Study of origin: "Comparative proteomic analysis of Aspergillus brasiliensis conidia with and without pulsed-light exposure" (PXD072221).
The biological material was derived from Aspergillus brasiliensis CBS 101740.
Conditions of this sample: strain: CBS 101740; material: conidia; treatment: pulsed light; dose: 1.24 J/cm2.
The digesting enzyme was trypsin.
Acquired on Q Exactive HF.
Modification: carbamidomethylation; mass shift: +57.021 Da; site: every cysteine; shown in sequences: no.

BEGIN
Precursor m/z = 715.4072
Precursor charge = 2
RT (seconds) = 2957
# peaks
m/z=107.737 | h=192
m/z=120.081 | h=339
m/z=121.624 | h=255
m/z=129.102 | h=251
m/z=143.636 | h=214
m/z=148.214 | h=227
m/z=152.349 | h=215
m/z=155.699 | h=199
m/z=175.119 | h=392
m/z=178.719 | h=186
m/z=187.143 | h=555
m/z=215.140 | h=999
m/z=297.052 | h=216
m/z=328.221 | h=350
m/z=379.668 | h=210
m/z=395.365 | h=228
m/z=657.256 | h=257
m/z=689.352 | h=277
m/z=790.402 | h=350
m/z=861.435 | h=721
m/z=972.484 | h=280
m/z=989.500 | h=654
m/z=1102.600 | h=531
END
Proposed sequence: TLIIQATGTLNER
Confidence in the match: very high
Chemical formula: C61H108N18O21; Precursor error: +4.3 ppm; Intensity explained: 63%; Bond coverage: 7 of 12; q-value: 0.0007; Protein match: Phosphatidylglycerol/phosphatidylinositol transfer protein (ASPBRDRAFT_408894, A0A1L9UXG6); Protein positions: 74-86; Residues whose order the peaks leave open: T1-L2, G8-E12
Matched peaks: 175.119 is y1 | 187.143 is a2 | 215.140 is b2 | 328.221 is b3 | 689.352 is y6 | 790.402 is y7 | 861.435 is y8 | 972.484 is y9-NH3 | 989.500 is y9 | 1102.600 is y10